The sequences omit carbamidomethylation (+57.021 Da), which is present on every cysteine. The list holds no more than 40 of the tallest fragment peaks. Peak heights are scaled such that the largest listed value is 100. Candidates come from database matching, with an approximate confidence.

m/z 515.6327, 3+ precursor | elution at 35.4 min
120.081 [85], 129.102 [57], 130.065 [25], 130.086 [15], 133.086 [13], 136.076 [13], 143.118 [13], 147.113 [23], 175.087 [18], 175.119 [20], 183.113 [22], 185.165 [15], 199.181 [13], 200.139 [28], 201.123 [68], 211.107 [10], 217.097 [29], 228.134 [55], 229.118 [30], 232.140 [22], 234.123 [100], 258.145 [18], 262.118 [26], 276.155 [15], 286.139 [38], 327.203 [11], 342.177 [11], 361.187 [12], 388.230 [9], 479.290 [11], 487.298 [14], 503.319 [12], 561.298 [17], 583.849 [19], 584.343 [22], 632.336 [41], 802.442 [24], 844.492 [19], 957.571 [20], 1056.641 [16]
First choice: NFVQVLNNLKVEK (confidence 0.99)
Modifications: none | Error: +2.6 ppm | Intensity explained: 66% | Species: Roseburia intestinalis | Precursor neutral mass: 1543.876 Da
Peak identities: imm F 120.081, y1-H2O 129.102, y1-NH3 130.086, y1 147.113, internal-VQ-CO 200.139, internal-VE-CO 201.123, internal-VE-H2O 211.107, internal-VQ 228.134, internal-VE 229.118, a2 234.123, y2-H2O 258.145, b2 262.118, y2 276.155, internal-VQV 327.203, internal-LNN 342.177, b3 361.187, y8++ 479.290, y4 503.319, y10-H2O++ 583.849, y10-NH3++ 584.343, y7 844.492, y8 957.571, y9 1056.641

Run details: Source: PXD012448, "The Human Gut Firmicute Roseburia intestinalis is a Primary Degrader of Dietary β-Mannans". Sample origin: Roseburia intestinalis L1-82. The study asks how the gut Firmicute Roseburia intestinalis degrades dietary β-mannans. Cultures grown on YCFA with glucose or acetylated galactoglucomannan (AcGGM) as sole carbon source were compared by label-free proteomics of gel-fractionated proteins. Experimental condition: strain: L1-82; genome: PRJNA30005; medium: YCFA with 0.5% acetylated galactoglucomannan; time: mid-exponential phase. Enzyme: trypsin. Peptides were fragmented with HCD and the spectra were recorded on Q Exactive.